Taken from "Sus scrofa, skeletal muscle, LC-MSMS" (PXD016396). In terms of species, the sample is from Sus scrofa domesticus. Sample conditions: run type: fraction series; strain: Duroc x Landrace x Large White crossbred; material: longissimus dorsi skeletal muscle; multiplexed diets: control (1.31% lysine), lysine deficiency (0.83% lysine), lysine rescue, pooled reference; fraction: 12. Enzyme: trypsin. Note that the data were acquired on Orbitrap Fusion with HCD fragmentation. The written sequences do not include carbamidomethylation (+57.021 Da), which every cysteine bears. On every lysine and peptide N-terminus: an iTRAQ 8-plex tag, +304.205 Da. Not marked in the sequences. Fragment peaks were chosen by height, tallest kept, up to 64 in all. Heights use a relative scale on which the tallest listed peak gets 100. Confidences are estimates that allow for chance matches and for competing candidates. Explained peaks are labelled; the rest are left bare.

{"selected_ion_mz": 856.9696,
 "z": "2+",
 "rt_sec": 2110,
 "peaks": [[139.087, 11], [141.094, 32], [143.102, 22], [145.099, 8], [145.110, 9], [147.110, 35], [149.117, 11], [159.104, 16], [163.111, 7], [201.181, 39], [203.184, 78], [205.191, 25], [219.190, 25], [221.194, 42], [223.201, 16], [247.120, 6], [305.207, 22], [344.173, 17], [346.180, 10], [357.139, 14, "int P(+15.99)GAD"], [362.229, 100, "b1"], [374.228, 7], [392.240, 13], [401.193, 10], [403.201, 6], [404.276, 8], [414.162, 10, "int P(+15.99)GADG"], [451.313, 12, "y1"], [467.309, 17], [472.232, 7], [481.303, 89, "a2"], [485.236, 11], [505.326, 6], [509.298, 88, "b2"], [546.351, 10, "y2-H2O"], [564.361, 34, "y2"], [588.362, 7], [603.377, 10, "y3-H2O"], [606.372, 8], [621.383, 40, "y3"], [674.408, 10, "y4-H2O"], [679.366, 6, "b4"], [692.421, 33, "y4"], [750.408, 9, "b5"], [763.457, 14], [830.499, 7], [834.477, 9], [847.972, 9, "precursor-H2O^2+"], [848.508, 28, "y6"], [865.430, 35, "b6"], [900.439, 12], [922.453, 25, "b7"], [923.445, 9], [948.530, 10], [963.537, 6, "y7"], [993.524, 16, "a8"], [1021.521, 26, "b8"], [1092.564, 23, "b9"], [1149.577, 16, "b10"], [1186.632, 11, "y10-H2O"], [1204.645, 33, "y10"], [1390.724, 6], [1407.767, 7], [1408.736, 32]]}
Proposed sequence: GFP(+15.99)GADGVAGP(+15.99)K (confidence 0.75)